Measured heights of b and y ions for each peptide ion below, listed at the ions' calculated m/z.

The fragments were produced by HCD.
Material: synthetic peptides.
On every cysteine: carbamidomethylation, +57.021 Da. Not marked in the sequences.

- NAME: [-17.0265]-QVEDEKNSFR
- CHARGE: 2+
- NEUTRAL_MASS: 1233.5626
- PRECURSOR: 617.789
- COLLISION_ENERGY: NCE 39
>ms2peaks
175.119: 44 (y(1)), 211.108: 26 (b(2)), 322.187: 14 (y(2))
326.182: 12 (y(5)++), 340.150: 11 (b(3)), 390.704: 10 (y(6)++)
409.219: 48 (y(3)), 448.217: 7 (y(7)++), 455.177: 8 (b(4))
512.738: 5 (y(8)++), 523.262: 100 (y(4)), 651.357: 53 (y(5))
780.400: 29 (y(6)), 826.358: 2 (b(7)), 895.427: 29 (y(7))
1024.469: 11 (y(8))
END

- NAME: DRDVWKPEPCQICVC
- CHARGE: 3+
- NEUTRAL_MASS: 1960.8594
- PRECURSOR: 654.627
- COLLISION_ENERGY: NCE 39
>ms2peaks
179.048: 100 (y(1)), 272.135: 4 (b(2)), 278.117: 17 (y(2))
387.162: 12 (b(3)), 438.148: 2 (y(3)), 449.233: 1 (b(7)++)
486.231: 9 (b(4)), 513.754: 10 (b(8)++), 551.232: 1 (y(4))
562.280: 3 (b(9)++), 642.296: 6 (b(10)++), 672.310: 20 (b(5))
706.325: 8 (b(11)++), 762.867: 1 (b(12)++), 800.405: 14 (b(6))
1026.500: 9 (b(8))
END

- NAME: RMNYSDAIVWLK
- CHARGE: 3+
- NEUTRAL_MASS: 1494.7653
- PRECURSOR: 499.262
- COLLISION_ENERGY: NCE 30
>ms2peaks
147.113: 17 (y(1)), 260.197: 29 (y(2)), 273.176: 5 (y(4)++)
283.131: 1 (b(4)++), 288.149: 7 (b(2)), 326.647: 6 (b(5)++)
329.718: 4 (y(5)++), 384.161: 2 (b(6)++), 402.192: 70 (b(3))
446.276: 50 (y(3)), 545.345: 100 (y(4)), 565.255: 63 (b(4))
652.287: 16 (b(5)), 658.429: 46 (y(5)), 729.466: 25 (y(6))
767.314: 89 (b(6)), 838.351: 60 (b(7)), 844.493: 36 (y(7))
931.525: 8 (y(8)), 951.435: 11 (b(8)), 1050.504: 4 (b(9))
END

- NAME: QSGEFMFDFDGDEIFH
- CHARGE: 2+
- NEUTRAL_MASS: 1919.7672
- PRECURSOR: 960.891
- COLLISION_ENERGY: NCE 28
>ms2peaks
156.077: 100 (y(1)), 216.098: 16 (b(2)), 303.145: 54 (y(2))
402.162: 17 (b(4)), 416.229: 15 (y(3)), 545.272: 15 (y(4))
549.230: 17 (b(5)), 717.320: 41 (y(6)), 832.347: 50 (y(7))
979.416: 53 (y(8)), 1094.443: 82 (y(9)), 1241.511: 94 (y(10))
1372.551: 45 (y(11)), 1519.620: 23 (y(12))
END

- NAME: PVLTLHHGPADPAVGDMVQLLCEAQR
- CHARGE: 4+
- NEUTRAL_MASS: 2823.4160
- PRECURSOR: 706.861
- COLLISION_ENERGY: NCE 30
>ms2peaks
175.119: 9 (y(1)), 197.128: 4 (b(2)), 303.178: 7 (y(2))
310.213: 1 (b(3)), 332.148: 5 (y(5)++), 374.215: 10 (y(3))
388.690: 4 (y(6)++), 436.235: 1 (b(13)+++), 445.232: 1 (y(7)++)
503.257: 12 (y(4)), 526.607: 5 (b(16)+++), 569.804: 16 (b(11)++)
603.310: 3 (b(18)+++), 618.330: 2 (b(12)++), 653.849: 34 (b(13)++)
661.403: 3 (b(6)), 663.288: 52 (y(5)), 683.691: 1 (b(20)+++)
703.383: 21 (b(14)++), 731.894: 4 (b(15)++), 776.372: 47 (y(6))
789.407: 100 (b(16)++), 841.423: 4 (b(24)+++), 854.927: 52 (b(17)++)
889.456: 32 (y(7)), 904.462: 23 (b(18)++), 968.491: 26 (b(19)++)
1017.515: 28 (y(8)), 1023.573: 1 (b(10)), 1025.033: 8 (b(20)++)
1081.575: 3 (b(21)++), 1116.583: 4 (y(9)), 1138.600: 20 (b(11))
1306.690: 2 (b(13))
END

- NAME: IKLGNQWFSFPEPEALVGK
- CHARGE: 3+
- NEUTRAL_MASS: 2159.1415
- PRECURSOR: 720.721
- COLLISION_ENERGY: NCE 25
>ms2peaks
147.113: 2 (y(1)), 204.134: 4 (y(2)), 242.186: 3 (b(2))
357.213: 11 (y(7)++), 470.261: 87 (y(9)++), 494.274: 1 (b(8)++)
537.790: 2 (b(9)++), 543.795: 16 (y(10)++), 587.311: 2 (y(11)++)
611.324: 5 (b(10)++), 713.419: 44 (y(7)), 724.372: 4 (b(12)++)
840.473: 7 (b(7)), 842.462: 9 (y(8)), 939.515: 100 (y(9))
959.989: 2 (y(17)++), 987.541: 6 (b(8)), 1074.573: 14 (b(9))
1086.583: 7 (y(10)), 1173.615: 10 (y(11)), 1221.641: 36 (b(10))
1320.683: 2 (y(12))
END